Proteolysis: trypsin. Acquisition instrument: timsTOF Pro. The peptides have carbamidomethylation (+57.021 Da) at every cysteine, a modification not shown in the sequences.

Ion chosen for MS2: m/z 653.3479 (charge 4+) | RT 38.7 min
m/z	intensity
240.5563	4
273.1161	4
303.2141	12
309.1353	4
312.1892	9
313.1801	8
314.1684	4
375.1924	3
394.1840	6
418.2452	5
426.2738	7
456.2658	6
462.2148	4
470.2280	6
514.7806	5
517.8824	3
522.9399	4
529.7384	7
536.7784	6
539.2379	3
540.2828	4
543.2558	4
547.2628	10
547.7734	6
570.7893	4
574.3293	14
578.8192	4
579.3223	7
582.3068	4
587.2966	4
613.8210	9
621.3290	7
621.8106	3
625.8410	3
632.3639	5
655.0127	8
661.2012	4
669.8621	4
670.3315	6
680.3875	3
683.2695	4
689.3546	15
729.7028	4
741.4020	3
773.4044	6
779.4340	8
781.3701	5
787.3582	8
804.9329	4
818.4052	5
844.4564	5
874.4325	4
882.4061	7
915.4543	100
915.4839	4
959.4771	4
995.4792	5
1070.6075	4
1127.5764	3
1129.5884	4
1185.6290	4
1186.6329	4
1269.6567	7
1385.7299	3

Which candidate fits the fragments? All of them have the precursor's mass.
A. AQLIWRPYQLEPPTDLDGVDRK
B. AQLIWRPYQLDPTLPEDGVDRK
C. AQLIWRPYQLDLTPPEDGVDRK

B - AQLIWRPYQLDPTLPEDGVDRK. Matched b and y ion counts: 7 for A, 12 for B and 10 for C.

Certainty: almost certain
Peak identities: 303.2141 [y2], 418.2452 [y3], 426.2738 [b4], 514.7806 [b8^2], 574.3293 [y5], 578.8192 [b9^2], 613.8210 [y11^2], 689.3546 [y6], 741.4020 [b12^2], 818.4052 [y7], 915.4543 [y8], 1129.5884 [y10]